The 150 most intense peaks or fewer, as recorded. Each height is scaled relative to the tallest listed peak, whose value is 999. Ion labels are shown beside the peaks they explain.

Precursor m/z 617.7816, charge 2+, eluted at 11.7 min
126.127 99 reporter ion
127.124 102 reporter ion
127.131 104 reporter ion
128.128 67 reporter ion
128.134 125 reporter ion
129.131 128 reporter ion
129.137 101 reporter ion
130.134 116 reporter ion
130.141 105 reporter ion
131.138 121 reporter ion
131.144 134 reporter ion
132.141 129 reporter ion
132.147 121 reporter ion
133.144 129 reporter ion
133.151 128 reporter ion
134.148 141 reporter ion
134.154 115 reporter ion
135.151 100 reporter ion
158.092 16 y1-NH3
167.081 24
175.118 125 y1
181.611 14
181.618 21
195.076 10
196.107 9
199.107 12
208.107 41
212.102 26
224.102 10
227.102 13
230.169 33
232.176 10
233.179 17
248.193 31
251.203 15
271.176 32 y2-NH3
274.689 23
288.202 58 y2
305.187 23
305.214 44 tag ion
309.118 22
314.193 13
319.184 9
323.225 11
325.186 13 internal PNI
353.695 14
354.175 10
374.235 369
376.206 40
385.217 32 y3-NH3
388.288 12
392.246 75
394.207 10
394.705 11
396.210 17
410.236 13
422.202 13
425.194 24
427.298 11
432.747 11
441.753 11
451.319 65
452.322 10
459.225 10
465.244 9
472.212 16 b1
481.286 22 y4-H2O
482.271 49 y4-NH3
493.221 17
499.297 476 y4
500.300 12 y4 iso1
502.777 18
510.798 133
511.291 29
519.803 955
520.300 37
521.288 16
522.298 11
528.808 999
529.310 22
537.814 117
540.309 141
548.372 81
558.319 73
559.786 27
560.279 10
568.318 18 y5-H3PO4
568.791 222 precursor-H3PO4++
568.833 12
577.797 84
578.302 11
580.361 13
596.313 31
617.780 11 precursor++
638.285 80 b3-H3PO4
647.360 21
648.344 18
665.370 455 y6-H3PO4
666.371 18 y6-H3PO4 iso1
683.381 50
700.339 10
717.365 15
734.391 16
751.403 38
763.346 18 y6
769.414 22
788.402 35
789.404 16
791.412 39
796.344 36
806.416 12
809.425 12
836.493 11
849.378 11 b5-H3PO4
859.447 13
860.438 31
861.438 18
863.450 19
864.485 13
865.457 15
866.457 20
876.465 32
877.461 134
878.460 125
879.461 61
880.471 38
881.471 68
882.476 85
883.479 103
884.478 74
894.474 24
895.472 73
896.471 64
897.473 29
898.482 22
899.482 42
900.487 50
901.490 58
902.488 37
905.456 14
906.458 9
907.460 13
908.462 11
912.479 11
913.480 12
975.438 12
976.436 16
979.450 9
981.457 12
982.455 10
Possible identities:
  (tmtpro)-S(ph)PS(ph)PNIR (very strong, 99%)
Calculated monoisotopic mass: 1233.5481 Da
Precursor error: +0.5 ppm
Matched intensity: 40%
Source protein: BCLAF1 and THRAP3 family member 3 (BCLAF3, A2AJT9)
Order not shown by the fragments: P2-S3, P4-N5

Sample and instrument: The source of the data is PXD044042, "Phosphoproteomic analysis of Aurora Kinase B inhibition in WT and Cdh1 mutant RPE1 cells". Species sampled: Homo sapiens. Recorded for this sample: strain: RPE1; material: cells; tmt mix: wild type and Cdh1 mutant, barasertib and untreated. Digested with trypsin. The instrument in this experiment was Orbitrap Eclipse; ions were fragmented by HCD.